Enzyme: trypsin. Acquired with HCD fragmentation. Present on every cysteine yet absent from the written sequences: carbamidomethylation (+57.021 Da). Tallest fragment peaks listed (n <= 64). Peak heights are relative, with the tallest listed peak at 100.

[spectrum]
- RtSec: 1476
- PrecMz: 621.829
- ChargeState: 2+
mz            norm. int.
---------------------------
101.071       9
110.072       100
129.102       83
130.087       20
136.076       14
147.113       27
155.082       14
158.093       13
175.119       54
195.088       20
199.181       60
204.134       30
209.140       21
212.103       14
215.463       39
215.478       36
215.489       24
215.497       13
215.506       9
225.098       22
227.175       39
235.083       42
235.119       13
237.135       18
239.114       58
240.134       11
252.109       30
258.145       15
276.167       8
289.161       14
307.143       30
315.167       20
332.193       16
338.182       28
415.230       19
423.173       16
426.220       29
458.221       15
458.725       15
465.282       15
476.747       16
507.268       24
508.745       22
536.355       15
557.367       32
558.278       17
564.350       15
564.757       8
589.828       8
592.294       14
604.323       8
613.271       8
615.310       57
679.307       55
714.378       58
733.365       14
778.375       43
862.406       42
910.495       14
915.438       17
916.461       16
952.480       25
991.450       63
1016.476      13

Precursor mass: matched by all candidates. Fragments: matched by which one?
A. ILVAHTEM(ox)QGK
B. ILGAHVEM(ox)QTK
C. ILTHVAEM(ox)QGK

C fits best. How many b and y ions does each candidate match? 6 for A, 4 for B and 12 for C.

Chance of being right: 99%
Fragment ions:
imm(Q) 101.071
imm(H) 110.072
y1-H2O+ 129.102
y1-NH3+ 130.087
y1+ 147.113
a2+ 199.181
y2+ 204.134
b2+ 227.175
y3-NH3+ 315.167
y3+ 332.193
internal THV 338.182
y4-CH4SO+ 415.230
y8-CH4SO++ 426.220
y8++ 458.221
y8++ isotope 458.725
b4+ 465.282
y9-CH4SO++ 476.747
y9++ 508.745
a5+ 536.355
b5+ 564.350
precursor-CH4SO++ 589.828
y6-CH4SO+ 615.310
y6+ 679.307
y7-CH4SO+ 714.378
y7+ 778.375
y8+ 915.438
y9-CH4SO+ 952.480
y9+ 1016.476